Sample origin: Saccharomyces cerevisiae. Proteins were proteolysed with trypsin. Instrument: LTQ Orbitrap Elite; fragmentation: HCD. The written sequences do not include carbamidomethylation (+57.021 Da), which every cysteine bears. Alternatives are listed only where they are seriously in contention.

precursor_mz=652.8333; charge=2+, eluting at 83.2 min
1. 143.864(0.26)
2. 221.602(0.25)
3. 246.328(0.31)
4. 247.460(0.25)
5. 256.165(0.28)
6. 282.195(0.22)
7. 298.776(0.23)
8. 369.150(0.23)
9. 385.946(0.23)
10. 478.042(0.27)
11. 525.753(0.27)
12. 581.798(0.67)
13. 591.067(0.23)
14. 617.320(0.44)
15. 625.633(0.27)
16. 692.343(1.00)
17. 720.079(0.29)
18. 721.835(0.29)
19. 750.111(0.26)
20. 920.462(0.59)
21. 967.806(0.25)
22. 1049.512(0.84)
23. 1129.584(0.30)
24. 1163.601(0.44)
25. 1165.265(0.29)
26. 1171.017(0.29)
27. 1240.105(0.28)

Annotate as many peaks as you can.
692.343 y6; 920.462 y7 +K[Succinyl]; 1049.512 y8 +E; 581.798 y9^2 +L; 617.320 y10^2 +A; 256.165 b3 +AAL

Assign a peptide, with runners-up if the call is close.
AALEK[Succinyl]SLEDTK
Probability correct: 0.85
Close rivals: AALEKSLEDTK[Succinyl], probability 0.15

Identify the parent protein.
Keratin, type I cytoskeletal 9 (KRT9, P35527, Homo sapiens), residues 392 to 402.

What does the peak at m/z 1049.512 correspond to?
Ion: y8. m/z: 1049.512. Corresponds to the last 8 residues (EKSLEDTK), charge 1+.

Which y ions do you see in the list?
y6, y7, y8, y9 and y10.